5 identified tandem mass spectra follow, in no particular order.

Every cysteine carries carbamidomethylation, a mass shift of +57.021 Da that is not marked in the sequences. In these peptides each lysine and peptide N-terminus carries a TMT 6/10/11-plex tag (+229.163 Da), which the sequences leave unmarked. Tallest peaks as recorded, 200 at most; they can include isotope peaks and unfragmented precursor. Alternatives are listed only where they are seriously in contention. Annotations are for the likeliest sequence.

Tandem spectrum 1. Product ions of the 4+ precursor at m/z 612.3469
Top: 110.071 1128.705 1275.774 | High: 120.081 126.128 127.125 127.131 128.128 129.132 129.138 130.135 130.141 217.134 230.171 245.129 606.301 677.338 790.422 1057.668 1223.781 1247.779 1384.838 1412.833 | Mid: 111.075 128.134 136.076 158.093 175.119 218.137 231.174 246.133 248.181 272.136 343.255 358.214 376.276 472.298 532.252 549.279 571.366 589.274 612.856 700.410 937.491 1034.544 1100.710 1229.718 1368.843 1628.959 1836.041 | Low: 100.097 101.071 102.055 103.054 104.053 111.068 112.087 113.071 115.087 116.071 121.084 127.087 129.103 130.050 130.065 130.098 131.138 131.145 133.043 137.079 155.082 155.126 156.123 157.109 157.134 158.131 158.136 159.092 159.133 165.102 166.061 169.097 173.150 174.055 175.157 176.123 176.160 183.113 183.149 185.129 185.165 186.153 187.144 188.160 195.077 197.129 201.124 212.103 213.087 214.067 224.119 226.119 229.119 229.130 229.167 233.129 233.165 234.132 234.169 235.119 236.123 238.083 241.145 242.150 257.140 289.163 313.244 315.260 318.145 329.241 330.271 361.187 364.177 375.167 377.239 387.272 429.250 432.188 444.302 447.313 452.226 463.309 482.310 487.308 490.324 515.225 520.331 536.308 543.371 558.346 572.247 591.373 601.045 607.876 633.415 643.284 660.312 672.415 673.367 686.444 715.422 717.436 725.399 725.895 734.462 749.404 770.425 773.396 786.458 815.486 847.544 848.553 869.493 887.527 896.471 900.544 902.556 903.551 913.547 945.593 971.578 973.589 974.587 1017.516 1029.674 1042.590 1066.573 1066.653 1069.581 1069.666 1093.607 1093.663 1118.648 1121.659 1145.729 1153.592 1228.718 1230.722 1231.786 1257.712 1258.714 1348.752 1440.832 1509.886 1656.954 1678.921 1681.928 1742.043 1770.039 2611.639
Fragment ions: immonium E at 102.055; immonium H at 110.071; immonium H M+1 at 111.075; immonium R-NH3 at 112.087; immonium F at 120.081; immonium F M+1 at 121.084; reporter at 126.128; internal GP-CO at 127.087; reporter at 127.125; reporter at 127.131; reporter at 128.128; reporter at 128.134; reporter at 129.132; reporter at 129.138; reporter at 130.135; reporter at 130.141; reporter at 131.138; reporter at 131.145; immonium Y at 136.076; immonium Y M+1 at 137.079; internal GP at 155.082; y1-H2O at 157.109; internal IA-CO at 157.134; y1-NH3 at 158.093; y1 at 175.119; y1 M+1 at 176.123; internal IA at 185.129; internal EV-CO at 201.124; internal PF-CO at 217.134; internal PF-CO M+1 at 218.137; internal AGP at 226.119; internal EV at 229.119; intact tag at 230.171; intact tag M+1 at 231.174; internal HP at 235.119; internal HP M+1 at 236.123; internal IAG at 242.150; internal PF at 245.129; internal PF M+1 at 246.133; y2-NH3 at 272.136; y2 at 289.163; a1 at 315.260; internal GPY at 318.145; b1 at 343.255; internal PFI at 358.214; internal PYN at 375.167; internal PFIA at 429.250; internal GPYN at 432.188; a2 at 444.302; y3 at 452.226; b2 at 472.298; internal EK at 487.308; b5-H2O²⁺ at 520.331; y4-NH3 at 532.252; a3 at 543.371; y4 at 549.279; internal EKA at 558.346; b3 at 571.366; y5-NH3 at 589.274; y5 at 606.301; y6-NH3 at 660.312; a4 at 672.415; y6 at 677.338; b4 at 700.410; internal EVEK at 715.422; y7-NH3 at 773.396; y7 at 790.422; y8 at 937.491; y9-NH3 at 1017.516; a5 at 1029.674; y9 at 1034.544; b5 at 1057.668; a6 at 1100.710; b6 at 1128.705; a7 at 1247.779; b7 at 1275.774; a8 at 1384.838; b8 at 1412.833; b9 at 1509.886; a10 at 1628.959; b10 at 1656.954; a11 at 1742.043; b11 at 1770.039
Leading candidate: LEVEKAFHPFIAGPYNR
P(correct): 0.99
Chemical formula: C110[13C]8H178N26[15N]2O28 | Order not fixed by the main ion series: none

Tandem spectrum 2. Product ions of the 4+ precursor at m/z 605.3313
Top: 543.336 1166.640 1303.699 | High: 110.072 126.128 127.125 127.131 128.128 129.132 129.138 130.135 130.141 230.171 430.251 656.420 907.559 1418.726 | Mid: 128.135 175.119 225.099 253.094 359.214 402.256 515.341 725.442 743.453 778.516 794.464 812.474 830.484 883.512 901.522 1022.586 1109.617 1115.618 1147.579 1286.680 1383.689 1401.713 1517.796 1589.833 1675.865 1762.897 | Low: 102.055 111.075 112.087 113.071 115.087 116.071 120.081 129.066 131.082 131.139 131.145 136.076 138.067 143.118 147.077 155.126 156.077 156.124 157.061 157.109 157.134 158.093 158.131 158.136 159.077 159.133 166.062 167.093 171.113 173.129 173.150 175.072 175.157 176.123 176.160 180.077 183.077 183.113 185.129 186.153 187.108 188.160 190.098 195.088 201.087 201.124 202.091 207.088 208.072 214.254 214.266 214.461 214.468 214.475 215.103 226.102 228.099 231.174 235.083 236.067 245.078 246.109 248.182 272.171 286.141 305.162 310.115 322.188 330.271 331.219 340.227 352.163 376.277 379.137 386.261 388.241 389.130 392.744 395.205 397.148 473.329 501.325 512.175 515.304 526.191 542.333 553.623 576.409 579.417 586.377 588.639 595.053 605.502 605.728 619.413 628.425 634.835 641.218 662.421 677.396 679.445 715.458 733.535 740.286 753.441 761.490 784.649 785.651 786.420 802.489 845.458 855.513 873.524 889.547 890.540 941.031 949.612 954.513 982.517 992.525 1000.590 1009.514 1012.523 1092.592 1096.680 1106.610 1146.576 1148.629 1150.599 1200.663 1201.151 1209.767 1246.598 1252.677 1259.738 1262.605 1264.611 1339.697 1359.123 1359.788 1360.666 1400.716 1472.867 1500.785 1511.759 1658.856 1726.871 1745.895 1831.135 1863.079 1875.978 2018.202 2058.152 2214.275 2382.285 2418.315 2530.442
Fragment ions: immonium E at 102.055; immonium H at 110.072; immonium H M+1 at 111.075; immonium R-NH3 at 112.087; immonium F at 120.081; reporter at 126.128; reporter at 127.125; reporter at 127.131; reporter at 128.128; reporter at 128.135; reporter at 129.132; reporter at 129.138; reporter at 130.135; reporter at 130.141; internal SA-CO at 131.082; reporter at 131.139; reporter at 131.145; internal AV-CO at 143.118; internal SS-CO at 147.077; internal SS-H2O at 157.061; y1-H2O at 157.109; internal AL-CO at 157.134; y1-NH3 at 158.093; internal SA at 159.077; internal HG-CO at 167.093; internal AV at 171.113; internal LS-CO at 173.129; internal SS at 175.072; y1 at 175.119; y1 M+1 at 176.123; internal LS-H2O at 183.113; internal AL at 185.129; internal VD-CO at 187.108; internal HG at 195.088; internal LS at 201.124; internal VD at 215.103; internal DH-CO at 225.099; internal DH-CO M+1 at 226.102; internal SSA-H2O at 228.099; intact tag at 230.171; intact tag M+1 at 231.174; internal DE at 245.078; internal SSA at 246.109; internal DH at 253.094; internal AVD at 286.141; y2-NH3 at 305.162; internal DHG at 310.115; y2 at 322.188; a1 at 331.219; y3²⁺ at 340.227; internal VDH at 352.163; b1 at 359.214; internal GSDE at 389.130; internal DHGS at 397.148; a2 at 402.256; b2 at 430.251; a3 at 515.341; b3 at 543.336; internal EVK at 586.377; a4 at 628.425; b4 at 656.420; y3-NH3 at 662.421; y3 at 679.445; a5 at 715.458; b5-H2O at 725.442; b5 at 743.453; y4-NH3 at 761.490; y4 at 778.516; a6 at 802.489; b6-H2O at 812.474; b6 at 830.484; a7 at 873.524; b7-H2O at 883.512; y5-H2O at 889.547; b7 at 901.522; y5 at 907.559; b8 at 1000.590; y6 at 1022.586; y7-NH3 at 1092.592; y7 at 1109.617; b9 at 1115.618; y8-H2O at 1148.629; y8 at 1166.640; b10 at 1252.677; y9-NH3 at 1286.680; y9 at 1303.699; y10-H2O at 1400.716; y10-H2O M+1 at 1401.713; y10 at 1418.726; b13 at 1511.759; y11 at 1517.796; y13 at 1675.865; y14 at 1762.897; y15 at 1875.978; prec at 2418.315
Leading candidate: EALLSSAVDHGSDEVKFR
P(correct): 0.99
Chemical formula: C100[13C]8H174N26[15N]2O34 | Order not fixed by the main ion series: none

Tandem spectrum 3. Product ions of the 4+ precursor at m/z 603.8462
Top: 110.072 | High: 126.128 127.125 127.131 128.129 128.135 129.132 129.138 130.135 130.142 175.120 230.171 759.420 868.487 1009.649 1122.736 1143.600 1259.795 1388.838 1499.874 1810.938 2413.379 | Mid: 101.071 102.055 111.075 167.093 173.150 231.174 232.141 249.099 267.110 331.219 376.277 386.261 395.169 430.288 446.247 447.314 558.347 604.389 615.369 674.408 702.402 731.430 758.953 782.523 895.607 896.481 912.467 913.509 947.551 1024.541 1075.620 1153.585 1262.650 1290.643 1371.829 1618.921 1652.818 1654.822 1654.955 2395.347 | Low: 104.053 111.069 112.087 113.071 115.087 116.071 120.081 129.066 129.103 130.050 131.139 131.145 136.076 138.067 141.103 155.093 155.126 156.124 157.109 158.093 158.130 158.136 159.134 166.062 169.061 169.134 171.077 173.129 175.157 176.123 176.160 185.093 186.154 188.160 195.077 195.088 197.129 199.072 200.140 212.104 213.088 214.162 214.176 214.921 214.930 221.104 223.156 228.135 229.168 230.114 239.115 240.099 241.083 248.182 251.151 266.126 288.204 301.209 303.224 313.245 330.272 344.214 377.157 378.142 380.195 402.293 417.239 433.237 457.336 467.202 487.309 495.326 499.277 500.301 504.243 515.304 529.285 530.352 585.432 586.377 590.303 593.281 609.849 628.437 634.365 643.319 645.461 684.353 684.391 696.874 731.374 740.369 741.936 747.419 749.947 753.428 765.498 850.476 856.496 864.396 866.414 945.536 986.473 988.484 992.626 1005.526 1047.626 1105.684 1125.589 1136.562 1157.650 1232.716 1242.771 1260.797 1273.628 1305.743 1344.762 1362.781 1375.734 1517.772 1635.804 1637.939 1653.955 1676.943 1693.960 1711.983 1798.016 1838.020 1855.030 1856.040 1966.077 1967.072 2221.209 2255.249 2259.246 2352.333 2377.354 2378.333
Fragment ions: immonium Q at 101.071; immonium E at 102.055; immonium H at 110.072; immonium H M+1 at 111.075; immonium R-NH3 at 112.087; reporter at 126.128; reporter at 127.125; reporter at 127.131; reporter at 128.129; reporter at 128.135; reporter at 129.132; reporter at 129.138; reporter at 130.135; reporter at 130.142; reporter at 131.139; reporter at 131.145; y1-H2O at 157.109; y1-NH3 at 158.093; internal GH-CO at 167.093; y1 at 175.120; y1 M+1 at 176.123; internal GH at 195.088; internal VQ-CO at 200.140; internal HI-CO at 223.156; internal VQ at 228.135; intact tag at 230.171; intact tag M+1 at 231.174; internal EH-CO at 239.115; internal EH-H2O at 249.099; internal HI at 251.151; internal HQ at 266.126; internal EH at 267.110; y2 at 288.204; a1 at 303.224; b1 at 331.219; internal HQE-H2O at 377.157; internal EHI at 380.195; internal HQE at 395.169; a2 at 402.293; b2 at 430.288; internal HK at 495.326; a3 at 530.352; b3 at 558.347; b4 at 615.369; y3-NH3 at 628.437; y3 at 645.461; a5 at 674.408; b5-H2O at 684.391; b5 at 702.402; a6 at 731.430; y10-H2O²⁺ at 749.947; y10²⁺ at 758.953; b6 at 759.420; y4-NH3 at 765.498; y4 at 782.523; a7 at 868.487; y5 at 895.607; b7 at 896.481; y6-NH3 at 992.626; y6 at 1009.649; b8 at 1024.541; y7 at 1122.736; a9 at 1125.589; b9-NH3 at 1136.562; b9 at 1153.585; y8-NH3 at 1242.771; y8 at 1259.795; y8 M+1 at 1260.797; a10 at 1262.650; b10-NH3 at 1273.628; b10 at 1290.643; y9 at 1388.838; y10-NH3 at 1499.874; b12 at 1517.772; y11 at 1653.955; y12-NH3 at 1693.960; y13 at 1798.016; y14-NH3 at 1838.020; y14 at 1855.030; y14 M+1 at 1856.040; y15-NH3 at 1966.077; y15-NH3 M+1 at 1967.072
Leading candidate: TVQGSGHQEHINIHKLR
P(correct): 0.99
Chemical formula: C99[13C]8H176N32[15N]2O29 | Order not fixed by the main ion series: none

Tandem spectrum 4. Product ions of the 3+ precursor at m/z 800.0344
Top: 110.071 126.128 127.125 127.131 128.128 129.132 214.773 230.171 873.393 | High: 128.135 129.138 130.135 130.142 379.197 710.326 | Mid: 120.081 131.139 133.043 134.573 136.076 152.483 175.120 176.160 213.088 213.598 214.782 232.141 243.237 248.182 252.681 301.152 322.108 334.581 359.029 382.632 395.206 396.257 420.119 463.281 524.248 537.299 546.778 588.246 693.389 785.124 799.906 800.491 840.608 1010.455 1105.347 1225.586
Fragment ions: immonium H at 110.071; reporter at 126.128; reporter at 127.125; reporter at 127.131; reporter at 128.128; reporter at 128.135; reporter at 129.132; reporter at 129.138; reporter at 130.135; reporter at 130.142; reporter at 131.139; immonium C(cam) at 133.043; immonium Y at 136.076; y1 at 175.120; intact tag at 230.171; y2 at 232.141; b3²⁺ at 301.152; b5²⁺ at 379.197; y3 at 395.206; internal CGSD at 420.119; y4 at 524.248; b3-CH4SO at 537.299; b5-CH4SO at 693.389; y5 at 710.326; y6 at 873.393; y7 at 1010.455; b10-CH4SO at 1225.586
Leading candidate: M(+15.99)HSVGICGSDVHYWEYGR
P(correct): 0.99
Chemical formula: C102[13C]4H153N28[15N]O31S2 | Order not fixed by the main ion series: M1-S3, V4-G5, I6-V11

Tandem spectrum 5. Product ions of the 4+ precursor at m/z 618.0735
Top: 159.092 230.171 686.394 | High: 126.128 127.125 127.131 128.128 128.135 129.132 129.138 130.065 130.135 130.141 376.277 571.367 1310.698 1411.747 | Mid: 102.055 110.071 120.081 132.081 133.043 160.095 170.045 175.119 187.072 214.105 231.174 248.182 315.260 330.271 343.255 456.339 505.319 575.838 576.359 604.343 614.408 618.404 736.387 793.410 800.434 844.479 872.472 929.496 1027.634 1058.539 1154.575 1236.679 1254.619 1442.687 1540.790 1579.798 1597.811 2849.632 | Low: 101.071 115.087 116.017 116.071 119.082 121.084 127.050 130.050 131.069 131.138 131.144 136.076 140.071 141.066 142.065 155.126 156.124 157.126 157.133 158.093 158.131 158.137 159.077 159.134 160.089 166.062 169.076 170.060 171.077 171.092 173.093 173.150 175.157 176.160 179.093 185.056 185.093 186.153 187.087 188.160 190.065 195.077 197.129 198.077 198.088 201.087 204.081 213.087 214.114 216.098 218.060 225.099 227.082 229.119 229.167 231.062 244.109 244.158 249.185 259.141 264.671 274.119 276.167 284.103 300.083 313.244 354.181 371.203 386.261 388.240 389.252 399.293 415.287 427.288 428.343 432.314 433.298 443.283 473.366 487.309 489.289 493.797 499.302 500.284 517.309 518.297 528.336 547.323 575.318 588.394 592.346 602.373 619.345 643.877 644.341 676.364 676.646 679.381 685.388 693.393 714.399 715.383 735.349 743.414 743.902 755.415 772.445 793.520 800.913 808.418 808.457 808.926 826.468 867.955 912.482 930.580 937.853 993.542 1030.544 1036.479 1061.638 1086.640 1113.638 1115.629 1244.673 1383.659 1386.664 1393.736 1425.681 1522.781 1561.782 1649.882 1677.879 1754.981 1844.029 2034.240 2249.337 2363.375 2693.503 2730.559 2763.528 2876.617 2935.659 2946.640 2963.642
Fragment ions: immonium E at 102.055; reporter at 126.128; reporter at 127.125; reporter at 127.131; reporter at 128.128; reporter at 128.135; reporter at 129.132; reporter at 129.138; reporter at 130.135; reporter at 130.141; reporter at 131.138; reporter at 131.144; immonium C(cam) at 133.043; internal GE-CO at 159.077; immonium W at 159.092; immonium W M+1 at 160.095; internal AE-CO at 173.093; internal GE at 187.072; internal GC-CO at 190.065; internal AE at 201.087; internal GC at 218.060; internal LD at 229.119; intact tag at 230.171; internal DD at 231.062; intact tag M+1 at 231.174; internal WG at 244.109; y2-H2O²⁺ at 244.158; a1 at 315.260; b1 at 343.255; y1 at 376.277; internal KG at 415.287; a2 at 428.343; b2 at 456.339; y2-H2O at 487.309; y2 at 505.319; internal CK at 518.297; b3 at 571.367; internal CKG at 575.318; y6²⁺ at 575.838; y3 at 576.359; internal TCK at 619.345; internal TCKG at 676.364; b4 at 686.394; internal CKGC at 735.349; y4 at 736.387; y5 at 793.410; a5 at 844.479; b5 at 872.472; b6 at 929.496; a7 at 1030.544; b7 at 1058.539; y7 at 1310.698; y8-H2O at 1393.736; y8 at 1411.747; y9-H2O at 1522.781; y9 at 1540.790; y10-H2O at 1579.798; y10 at 1597.811
Leading candidate: ILDDWGETCKGCAEK
P(correct): 0.99
Chemical formula: C98[13C]12H176N23[15N]3O33S2 | Order not fixed by the main ion series: none

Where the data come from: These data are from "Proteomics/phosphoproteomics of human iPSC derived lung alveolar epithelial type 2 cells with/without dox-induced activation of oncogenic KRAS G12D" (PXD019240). The sample material stems from Homo sapiens. The proteins had been digested by trypsin. MS instrument: Q Exactive HF-X. Fragment peaks have been charge-reduced to 1+ wherever their charge could be determined.